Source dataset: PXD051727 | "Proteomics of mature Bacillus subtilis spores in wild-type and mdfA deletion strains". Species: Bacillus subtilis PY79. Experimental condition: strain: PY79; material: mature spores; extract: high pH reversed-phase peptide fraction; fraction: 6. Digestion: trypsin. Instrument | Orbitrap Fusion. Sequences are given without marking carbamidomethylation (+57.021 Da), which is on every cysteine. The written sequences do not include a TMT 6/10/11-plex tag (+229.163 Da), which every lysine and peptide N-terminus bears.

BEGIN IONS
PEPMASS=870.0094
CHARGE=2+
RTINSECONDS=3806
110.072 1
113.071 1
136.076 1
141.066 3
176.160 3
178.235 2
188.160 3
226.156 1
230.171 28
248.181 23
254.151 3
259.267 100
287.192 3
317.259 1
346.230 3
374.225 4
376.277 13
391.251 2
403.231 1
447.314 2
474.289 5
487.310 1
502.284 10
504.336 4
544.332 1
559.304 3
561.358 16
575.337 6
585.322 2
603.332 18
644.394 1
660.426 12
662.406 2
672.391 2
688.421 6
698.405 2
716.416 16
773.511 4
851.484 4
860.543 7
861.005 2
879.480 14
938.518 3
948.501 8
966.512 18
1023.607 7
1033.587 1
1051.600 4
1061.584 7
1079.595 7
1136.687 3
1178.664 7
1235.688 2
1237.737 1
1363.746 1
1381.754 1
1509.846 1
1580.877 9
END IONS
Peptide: GSQTLYSIVGQK [very high, 99%]
Modified residues: only the fixed ones | Calculated monoisotopic mass: 1738.0031 Da | Error: +0.7 ppm | Matched intensity: 60% | Backbone bonds with an ion: 11 of 11 | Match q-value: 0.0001 | Protein: Coproheme decarboxylase (chdC, P39645) | Order not fixed by the main ion series: none
Labelled peaks: immonium Y (136.076), tag ion (230.171), b1 (287.192), a2 (346.230), b2 (374.225), y1 (376.277), a3 (474.289), y2-NH3 (487.310), b3 (502.284), y2 (504.336), y3-NH3 (544.332), y3 (561.358), a4 (575.337), b4-H2O (585.322), b4 (603.332), y4 (660.426), a5 (688.421), b5-H2O (698.405), b5 (716.416), y5 (773.511), a6 (851.484), y6 (860.543), precursor-H2O 2+ (861.005), b6 (879.480), a7 (938.518), b7-H2O (948.501), b7 (966.512), y7 (1023.607), a8 (1051.600), b8-H2O (1061.584), b8 (1079.595), y8 (1136.687), b9 (1178.664), b10 (1235.688), y9 (1237.737), b11 (1363.746)